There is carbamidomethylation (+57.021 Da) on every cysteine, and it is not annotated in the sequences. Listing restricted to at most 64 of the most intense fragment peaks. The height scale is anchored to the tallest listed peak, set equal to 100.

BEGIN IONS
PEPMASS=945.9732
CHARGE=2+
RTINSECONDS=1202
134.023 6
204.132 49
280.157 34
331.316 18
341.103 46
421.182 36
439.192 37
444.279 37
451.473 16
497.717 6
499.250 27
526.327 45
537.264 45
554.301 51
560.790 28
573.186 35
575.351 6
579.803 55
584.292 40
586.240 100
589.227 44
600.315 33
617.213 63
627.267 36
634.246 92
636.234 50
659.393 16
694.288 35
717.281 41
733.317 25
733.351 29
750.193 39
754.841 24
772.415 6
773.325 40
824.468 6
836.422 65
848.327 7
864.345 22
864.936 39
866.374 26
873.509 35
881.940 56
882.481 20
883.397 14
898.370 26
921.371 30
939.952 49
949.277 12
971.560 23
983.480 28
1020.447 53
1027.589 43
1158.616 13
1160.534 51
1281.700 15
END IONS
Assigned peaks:
204.132	y2
1027.589	y10
1158.616	y11
634.246	b5
733.317	b6
864.345	b7
921.371	b8
1020.447	b9
341.103	b3-NH3
617.213	b5-NH3
Putative IDs:
  NNEFEVMGVVNNQLVGK: strong
Calculated monoisotopic mass: 1889.9305 Da
Share of listed intensity explained: 23%
Bond coverage: 6 of 16
Protein match: Altered inheritance of mitochondria protein 18, mitochondrial (AIM18, P38884)
Protein's organism: Saccharomyces cerevisiae
Residues whose order the peaks leave open: N1-E5, V10-V15, G16-K17

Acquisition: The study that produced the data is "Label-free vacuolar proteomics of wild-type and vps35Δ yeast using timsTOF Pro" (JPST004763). Organism of origin: Saccharomyces cerevisiae. Conditions of this sample: strain: BY4741; material: isolated vacuoles; genotype: vps35 deletion; time: stationary phase. The peptides result from digestion with trypsin. Acquisition instrument: timsTOF Pro.